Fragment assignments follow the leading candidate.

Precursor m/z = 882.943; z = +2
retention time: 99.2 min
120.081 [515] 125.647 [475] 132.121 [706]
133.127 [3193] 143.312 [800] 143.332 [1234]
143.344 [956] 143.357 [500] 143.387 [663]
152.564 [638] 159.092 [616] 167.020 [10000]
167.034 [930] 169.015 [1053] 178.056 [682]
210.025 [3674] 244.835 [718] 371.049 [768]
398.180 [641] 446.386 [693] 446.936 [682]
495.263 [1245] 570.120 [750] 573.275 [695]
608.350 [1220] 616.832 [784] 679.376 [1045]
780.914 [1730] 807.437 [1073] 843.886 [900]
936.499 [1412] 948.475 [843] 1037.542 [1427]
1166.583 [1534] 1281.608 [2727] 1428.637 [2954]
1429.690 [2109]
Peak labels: y4 at 495.26 | y5 at 608.35 | y6 at 679.38 | y7 at 807.44 | y8 at 936.50 | y9 at 1037.54 | y10 at 1166.58 | y11 at 1281.61 | y13^2+ at 780.91 | imm F at 120.08
First choice: GFK(+4.03)FDETEQALANER(+6.02) (confidence 99%)
Calculated monoisotopic mass: 1763.8724 Da
Explained intensity: 26%
Bond coverage: 9 of 14
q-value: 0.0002
From protein: Probable ATP-dependent RNA helicase DDX46 (DDX46, Q7L014)
Neutral mass: 1763.871 Da

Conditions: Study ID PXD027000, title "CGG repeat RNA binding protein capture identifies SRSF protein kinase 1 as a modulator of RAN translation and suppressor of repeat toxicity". The sample was taken from Homo sapiens. Recorded for this sample: strain: HEK293T; material: cells; extract: FLAG pull-down of PP7-tagged RNA. The digestion used trypsin. The instrument in this experiment was Orbitrap Fusion; ions were fragmented by HCD.